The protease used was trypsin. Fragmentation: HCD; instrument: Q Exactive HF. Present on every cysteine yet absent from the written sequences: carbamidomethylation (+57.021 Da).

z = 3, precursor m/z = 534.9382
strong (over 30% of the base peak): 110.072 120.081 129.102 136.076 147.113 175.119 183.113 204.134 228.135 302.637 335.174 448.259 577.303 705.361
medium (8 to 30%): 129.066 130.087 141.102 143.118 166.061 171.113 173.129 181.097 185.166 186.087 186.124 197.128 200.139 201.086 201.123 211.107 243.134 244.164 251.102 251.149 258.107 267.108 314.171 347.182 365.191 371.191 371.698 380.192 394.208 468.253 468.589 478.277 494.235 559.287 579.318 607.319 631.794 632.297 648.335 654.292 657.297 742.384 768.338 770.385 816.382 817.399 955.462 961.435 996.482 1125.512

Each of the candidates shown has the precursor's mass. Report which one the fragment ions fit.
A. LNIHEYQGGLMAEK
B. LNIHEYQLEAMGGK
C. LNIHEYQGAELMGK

Answer: C

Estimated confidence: near certain, 99%
Fragment assignments: 110.07 = imm(H); 129.07 = internal GA; 129.10 = y1-H2O; 130.09 = y1-NH3; 136.08 = imm(Y); 147.11 = y1; 186.09 = internal QG; 186.12 = y2-H2O; 200.14 = a2; 201.09 = internal AE; 204.13 = y2; 211.11 = b2-NH3; 228.14 = b2; 243.13 = internal EL; 251.15 = internal IH; 258.11 = internal GAE; 267.11 = internal HE; 314.17 = internal AEL; 335.17 = y3; 365.19 = internal NIH; 371.19 = internal GAEL; 380.19 = internal IHE; 448.26 = y4; 478.28 = b4; 494.24 = internal NIHE; 559.29 = y5-H2O; 577.30 = y5; 607.32 = b5; 631.79 = y11(2+); 632.30 = y11(2+) 13C; 648.34 = y6; 705.36 = y7; 742.38 = a6; 770.39 = b6; 955.46 = b8; 996.48 = y9; 1125.51 = y10